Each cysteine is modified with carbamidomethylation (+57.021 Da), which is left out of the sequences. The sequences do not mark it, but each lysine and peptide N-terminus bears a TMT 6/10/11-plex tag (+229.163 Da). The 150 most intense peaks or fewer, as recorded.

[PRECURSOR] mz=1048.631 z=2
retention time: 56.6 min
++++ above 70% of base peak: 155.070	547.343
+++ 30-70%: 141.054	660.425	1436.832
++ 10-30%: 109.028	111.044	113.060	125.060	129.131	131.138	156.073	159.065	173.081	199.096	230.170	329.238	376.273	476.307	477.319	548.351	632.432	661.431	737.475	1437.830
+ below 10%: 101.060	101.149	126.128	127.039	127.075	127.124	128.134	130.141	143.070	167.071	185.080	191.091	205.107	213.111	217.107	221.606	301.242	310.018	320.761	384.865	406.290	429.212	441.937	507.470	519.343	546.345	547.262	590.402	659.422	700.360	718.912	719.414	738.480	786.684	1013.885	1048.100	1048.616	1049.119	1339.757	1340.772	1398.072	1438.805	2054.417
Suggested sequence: VFAIPPSFASIFLTK (confidence 99%)
Formula: C98[13C]8H164N18[15N]2O23
Monoisotopic mass: 2095.2487 Da
Intensity explained: 56%
Cleavages seen: 9 of 14
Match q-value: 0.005
Neutral mass: 2095.247 Da
Order not shown by the fragments: P6-I11
Fragment matches: 376.273 -> y(1), 477.319 -> y(2), 590.402 -> y(3), 737.475 -> y(4), 1339.757 -> y(10), 1436.832 -> y(11), 718.912 -> y(11)++, 329.238 -> b(1), 476.307 -> b(2), 547.343 -> b(3), 660.425 -> b(4), 301.242 -> a(1), 519.343 -> a(3), 632.432 -> a(4), 429.212 -> internal PPSF, 230.170 -> whole tag, 126.128 -> tag reporter, 127.124 -> tag reporter, 128.134 -> tag reporter, 129.131 -> tag reporter, 130.141 -> tag reporter, 131.138 -> tag reporter, 548.351 -> b(3) 13C, 661.431 -> b(4) 13C, 719.414 -> y(11)++ 13C, 738.480 -> y(4) 13C, 1340.772 -> y(10) 13C, 1437.830 -> y(11) 13C

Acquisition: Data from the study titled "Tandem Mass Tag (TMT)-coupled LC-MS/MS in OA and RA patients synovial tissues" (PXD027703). The sample was prepared from Homo sapiens. The sample: run type: fraction series; material: synovial tissue; mixed groups: rheumatoid arthritis pools and osteoarthritis pools; extract: high pH reversed-phase peptide fraction. The proteins were cleaved with trypsin. Instrument = Q Exactive; fragmentation = HCD.